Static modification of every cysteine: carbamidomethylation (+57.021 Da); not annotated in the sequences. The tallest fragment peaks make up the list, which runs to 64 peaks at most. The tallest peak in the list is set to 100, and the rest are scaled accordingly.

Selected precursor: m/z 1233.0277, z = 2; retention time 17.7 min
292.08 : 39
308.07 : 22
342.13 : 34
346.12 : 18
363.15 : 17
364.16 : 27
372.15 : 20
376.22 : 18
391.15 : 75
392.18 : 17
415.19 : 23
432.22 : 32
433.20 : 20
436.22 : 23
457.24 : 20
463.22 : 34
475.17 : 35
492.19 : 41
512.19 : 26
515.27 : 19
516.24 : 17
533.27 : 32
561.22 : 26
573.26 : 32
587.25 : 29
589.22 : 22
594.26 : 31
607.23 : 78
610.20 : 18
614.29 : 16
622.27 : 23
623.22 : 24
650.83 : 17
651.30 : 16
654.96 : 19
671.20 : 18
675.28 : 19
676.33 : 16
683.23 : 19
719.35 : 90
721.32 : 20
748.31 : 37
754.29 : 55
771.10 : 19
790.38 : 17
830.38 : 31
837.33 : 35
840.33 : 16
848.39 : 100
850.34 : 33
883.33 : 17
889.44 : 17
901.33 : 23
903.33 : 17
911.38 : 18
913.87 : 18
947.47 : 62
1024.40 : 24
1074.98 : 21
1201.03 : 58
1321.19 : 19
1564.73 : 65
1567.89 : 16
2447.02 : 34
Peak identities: 432.22 y4, 533.27 y5, 719.35 y6, 848.39 y7, 947.47 y8, 1564.73 y13, 292.08 b2, 391.15 b3, 492.19 b4, 607.23 b5, 754.29 b6, 901.33 b7, 415.19 y4-NH3, 515.27 y5-H2O, 516.24 y5-NH3, 830.38 y7-H2O, 589.22 b5-H2O, 837.33 b7-CH4SO, 883.33 b7-H2O, 363.15 a3, 1201.03 prec-CH4SO^2, 342.13 PED internal, 392.18 DIY internal
Peptide: CMVTDFM[Oxidation]PEDIYVEWTNNGK, probability 0.99
Mods: oxidation on M7; Monoisotopic mass: 2464.0385 Da; Mass error: +0.9 ppm; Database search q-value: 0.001; Measured neutral mass: 2464.041 Da; Specificity: one end was not made by the enzyme

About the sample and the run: Species of origin: Saccharomyces cerevisiae. Sample details: genotype: wild type. Proteins were cut into peptides with trypsin.